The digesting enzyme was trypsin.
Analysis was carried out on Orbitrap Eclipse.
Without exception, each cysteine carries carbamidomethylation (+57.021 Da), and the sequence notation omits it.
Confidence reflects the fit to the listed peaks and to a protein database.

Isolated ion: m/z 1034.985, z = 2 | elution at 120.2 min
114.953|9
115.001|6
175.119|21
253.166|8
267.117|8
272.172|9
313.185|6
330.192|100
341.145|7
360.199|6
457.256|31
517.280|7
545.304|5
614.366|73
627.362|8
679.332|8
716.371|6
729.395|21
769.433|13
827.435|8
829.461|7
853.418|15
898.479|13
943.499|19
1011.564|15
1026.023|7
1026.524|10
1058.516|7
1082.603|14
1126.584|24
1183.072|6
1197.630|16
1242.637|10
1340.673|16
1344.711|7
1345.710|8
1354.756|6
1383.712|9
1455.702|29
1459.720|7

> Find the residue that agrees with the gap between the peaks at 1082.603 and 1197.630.
Observed 115.027, residue mass 115.027, matched to aspartate (D).

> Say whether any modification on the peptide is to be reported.
The answer is no.

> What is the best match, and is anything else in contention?
MYDSLDFDALEAAGIANPR
Conf.: confident, 99%

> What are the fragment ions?
175.119  y1
267.117  a2
272.172  y2
457.256  y4
627.362  y6
769.433  y8
898.479  y9
1011.564  y10
1082.603  y11
1197.630  y12
1344.711  y13
1345.710  y13 iso1
1459.720  y14
Probably mixed in: LREELGEALDVDDGPTALR, charge 2, m/z 1035.03; its peaks: y6 614.366, y7 729.395, b7 827.435, y10 1058.516, b10 1126.584, y12 1242.637, b12 1340.673, b13 1455.702